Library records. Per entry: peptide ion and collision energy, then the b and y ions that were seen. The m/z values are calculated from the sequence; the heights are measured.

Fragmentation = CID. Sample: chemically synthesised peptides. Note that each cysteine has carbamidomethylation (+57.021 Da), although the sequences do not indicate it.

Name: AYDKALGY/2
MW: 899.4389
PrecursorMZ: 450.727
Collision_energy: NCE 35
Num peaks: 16
182.081 10 y1
235.108 28 b2
239.103 20 y2
239.618 2 b4²⁺
350.135 6 b3
352.187 3 y3
360.190 4 b7²⁺
415.208 6 y7²⁺
423.224 2 y4
478.230 2 b4
549.267 3 b5
551.319 9 y5
662.351 28 b6
666.346 100 y6
719.372 15 b7
829.409 3 y7

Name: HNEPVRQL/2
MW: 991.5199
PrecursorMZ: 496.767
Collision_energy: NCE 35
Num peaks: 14
252.109 50 b2
260.160 3 y2
306.695 3 y5²⁺
367.191 7 b6²⁺
381.152 41 b3
416.262 10 y3
431.220 29 b7²⁺
478.204 16 b4
515.330 3 y4
577.273 6 b5
612.383 100 y5
733.374 9 b6
741.425 74 y6
855.468 72 y7

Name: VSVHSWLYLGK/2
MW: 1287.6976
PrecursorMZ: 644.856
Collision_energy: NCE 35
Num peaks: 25
187.108 1 b2
204.134 10 y2
286.176 1 b3
317.218 13 y3
405.219 2 b7²⁺
423.235 22 b4
480.282 21 y4
486.751 2 b8²⁺
502.272 100 y8²⁺
510.267 11 b5
543.293 15 b9²⁺
551.806 37 y9²⁺
571.803 3 b10²⁺
593.366 12 y5
595.322 40 y10²⁺
696.346 6 b6
779.445 28 y6
809.430 13 b7
866.477 80 y7
972.494 18 b8
1003.536 35 y8
1085.578 18 b9
1102.604 6 y9
1142.599 13 b10
1189.636 1 y10

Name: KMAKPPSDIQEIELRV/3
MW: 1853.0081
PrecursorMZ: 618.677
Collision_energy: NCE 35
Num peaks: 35
260.143 3 b2
274.187 5 y2
315.203 5 y5²⁺
327.194 4 b6²⁺
331.180 5 b3
370.710 7 b7²⁺
379.724 3 y6²⁺
387.271 26 y3
428.223 16 b8²⁺
459.275 9 b4
484.765 20 b9²⁺
500.295 23 y8²⁺
516.314 26 y4
548.795 18 b10²⁺
556.328 1 b5
557.809 5 y9²⁺
601.325 76 y10²⁺
613.316 3 b11²⁺
629.398 26 y5
653.380 14 b6
669.858 5 b12²⁺
698.378 59 y12²⁺
734.379 16 b13²⁺
740.412 9 b7
758.441 36 y6
762.425 11 y13²⁺
790.921 12 b14²⁺
797.944 31 y14²⁺
855.439 8 b8
863.464 100 y15²⁺
868.972 26 b15²⁺
886.499 19 y7
968.523 9 b9
999.583 11 y8
1395.748 4 y12